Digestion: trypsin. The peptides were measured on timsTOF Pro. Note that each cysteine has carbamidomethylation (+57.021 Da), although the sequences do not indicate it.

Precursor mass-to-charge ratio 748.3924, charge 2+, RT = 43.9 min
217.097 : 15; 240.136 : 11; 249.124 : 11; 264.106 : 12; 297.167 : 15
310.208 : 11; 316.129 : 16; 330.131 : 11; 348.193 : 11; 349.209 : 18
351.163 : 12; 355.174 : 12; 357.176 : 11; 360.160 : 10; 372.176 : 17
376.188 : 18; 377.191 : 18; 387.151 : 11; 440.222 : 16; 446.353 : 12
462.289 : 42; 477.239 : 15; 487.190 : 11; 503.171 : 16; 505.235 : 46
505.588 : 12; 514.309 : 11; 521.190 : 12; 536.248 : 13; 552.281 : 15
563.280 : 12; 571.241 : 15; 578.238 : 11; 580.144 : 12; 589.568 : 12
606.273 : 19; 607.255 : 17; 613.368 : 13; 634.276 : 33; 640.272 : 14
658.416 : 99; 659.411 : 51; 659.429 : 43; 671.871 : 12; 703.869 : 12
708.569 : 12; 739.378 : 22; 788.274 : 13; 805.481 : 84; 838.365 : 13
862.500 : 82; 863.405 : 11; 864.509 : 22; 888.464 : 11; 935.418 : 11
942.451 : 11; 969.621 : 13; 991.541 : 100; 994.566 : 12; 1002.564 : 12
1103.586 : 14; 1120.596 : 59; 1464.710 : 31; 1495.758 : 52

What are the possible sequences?
FDLEEGFPVLTTK
Probability correct: 99%

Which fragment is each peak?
{"348.19": "a(3)", "349.21": "y(3)", "372.18": "int LEE", "376.19": "b(3)", "462.29": "y(4)", "477.24": "a(4)", "505.24": "b(4)", "552.28": "y(10)-NH3²⁺", "634.28": "b(5)", "658.42": "y(6)", "739.38": "prec-H2O²⁺", "805.48": "y(7)", "838.37": "b(7)", "862.50": "y(8)", "935.42": "b(8)", "991.54": "y(9)", "1120.60": "y(10)"}

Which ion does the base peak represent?
The peak at m/z 991.541 belongs to y(9), i.e. the last 9 residues (EGFPVLTTK), charge 1+.

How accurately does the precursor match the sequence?
The calculated m/z comes out at 748.3876, for an error of +6.4 ppm.